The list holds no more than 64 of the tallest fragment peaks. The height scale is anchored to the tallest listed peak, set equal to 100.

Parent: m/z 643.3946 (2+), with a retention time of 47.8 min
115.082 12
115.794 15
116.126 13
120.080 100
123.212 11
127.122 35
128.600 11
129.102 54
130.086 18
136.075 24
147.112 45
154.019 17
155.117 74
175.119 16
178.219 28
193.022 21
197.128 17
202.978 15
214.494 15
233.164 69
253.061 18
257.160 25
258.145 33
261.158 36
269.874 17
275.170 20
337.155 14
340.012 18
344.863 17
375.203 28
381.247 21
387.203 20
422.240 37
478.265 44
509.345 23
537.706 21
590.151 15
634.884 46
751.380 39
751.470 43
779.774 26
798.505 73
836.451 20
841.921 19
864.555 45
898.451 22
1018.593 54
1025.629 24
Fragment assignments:
147.11	y1 +K
275.17	y2 +Q
422.24	y3 +F
1018.59	y9
155.12	b1 +[Delta:H(2)C(2)]-K
509.35	b5
751.47	b7 +IE
864.56	b8 +L
129.10	y1-H2O
130.09	y1-NH3
257.16	y2-H2O
258.15	y2-NH3
127.12	a1
634.88	parent-NH3 2+
233.16	LF-CO internal
261.16	LF internal
120.08	F immonium
Putative peptide: [Delta:H(2)C(2)]-KLGLAIELFQK
Certainty: moderate
Observed mass: 1284.775 Da

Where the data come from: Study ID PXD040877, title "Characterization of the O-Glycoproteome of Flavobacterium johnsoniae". The sample was prepared from Flavobacterium johnsoniae UW101. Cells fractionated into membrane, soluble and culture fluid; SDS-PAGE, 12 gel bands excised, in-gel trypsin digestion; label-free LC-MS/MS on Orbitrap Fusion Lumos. Cleaved with trypsin. Mass spectrometer: Orbitrap Fusion Lumos.